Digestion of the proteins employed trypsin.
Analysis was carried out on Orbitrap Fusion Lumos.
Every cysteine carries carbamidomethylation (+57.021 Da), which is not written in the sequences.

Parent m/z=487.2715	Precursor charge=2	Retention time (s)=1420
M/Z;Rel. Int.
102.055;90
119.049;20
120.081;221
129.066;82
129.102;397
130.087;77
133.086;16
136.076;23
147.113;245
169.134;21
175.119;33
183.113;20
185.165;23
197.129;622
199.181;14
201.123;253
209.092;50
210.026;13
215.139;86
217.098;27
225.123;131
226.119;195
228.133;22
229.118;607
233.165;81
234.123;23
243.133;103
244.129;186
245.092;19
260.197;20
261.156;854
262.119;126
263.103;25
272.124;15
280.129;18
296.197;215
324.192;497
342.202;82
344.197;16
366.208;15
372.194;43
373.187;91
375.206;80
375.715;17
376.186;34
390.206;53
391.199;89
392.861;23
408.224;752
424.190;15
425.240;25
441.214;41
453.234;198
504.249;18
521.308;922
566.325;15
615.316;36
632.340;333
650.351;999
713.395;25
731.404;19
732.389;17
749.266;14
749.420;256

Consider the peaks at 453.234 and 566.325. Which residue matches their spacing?
That is a gap of 113.091, so it matches leucine or isoleucine (L/I) (residue mass 113.084).

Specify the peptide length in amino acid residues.
Number of residues: 8.

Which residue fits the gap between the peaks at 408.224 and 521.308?
Peak-to-peak difference 113.084; matches leucine or isoleucine (L/I), residue mass 113.084.

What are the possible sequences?
[-17.0265]-QIVELFNK, 99%

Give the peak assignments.
102.055 immonium E, 120.081 immonium F, 129.102 y1-H2O, 130.087 y1-NH3, 147.113 y1, 197.129 a2, 201.123 internal VE-CO, 215.139 internal EL-CO, 225.123 b2, 229.118 internal VE, 234.123 internal FN-CO, 243.133 internal EL, 244.129 y2-NH3, 261.156 y2, 262.119 internal FN, 296.197 a3, 324.192 b3, 342.202 internal IVE, 366.208 y6-H2O++, 372.194 internal ELF-H2O, 375.206 internal LFN, 390.206 internal ELF, 391.199 y3-NH3, 408.224 y3, 425.240 a4, 453.234 b4, 504.249 internal ELFN, 521.308 y4, 566.325 b5, 632.340 y5-H2O, 650.351 y5, 731.404 y6-H2O, 732.389 y6-NH3, 749.420 y6

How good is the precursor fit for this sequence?
Theory gives m/z 487.2713; the error is then +0.4 ppm.